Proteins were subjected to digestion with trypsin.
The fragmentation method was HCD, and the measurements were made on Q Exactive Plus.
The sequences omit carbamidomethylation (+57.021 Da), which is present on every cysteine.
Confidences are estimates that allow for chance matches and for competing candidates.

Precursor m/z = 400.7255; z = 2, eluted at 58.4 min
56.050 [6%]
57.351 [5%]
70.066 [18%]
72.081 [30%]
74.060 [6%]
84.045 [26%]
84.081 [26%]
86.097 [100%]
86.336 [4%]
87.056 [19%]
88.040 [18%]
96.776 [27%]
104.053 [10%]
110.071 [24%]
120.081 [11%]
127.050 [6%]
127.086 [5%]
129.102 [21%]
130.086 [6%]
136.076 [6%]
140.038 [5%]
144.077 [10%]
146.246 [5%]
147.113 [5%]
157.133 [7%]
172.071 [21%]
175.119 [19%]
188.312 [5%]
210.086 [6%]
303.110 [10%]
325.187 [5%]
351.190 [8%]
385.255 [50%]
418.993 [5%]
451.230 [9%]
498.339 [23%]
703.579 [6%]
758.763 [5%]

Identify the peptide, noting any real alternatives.
NGMLPIR
ID confidence: fairly confident

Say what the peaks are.
70.07  imm P
86.10  imm L/I
87.06  a1
104.05  imm M
144.08  a2
172.07  b2
175.12  y1
303.11  b3
385.26  y3
498.34  y4

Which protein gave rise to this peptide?
3-isopropylmalate dehydratase small subunit (leuD, P94568, Bacillus subtilis), residues 114 to 120.

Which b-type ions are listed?
b2 and b3.

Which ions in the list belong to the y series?
y1, y3 and y4.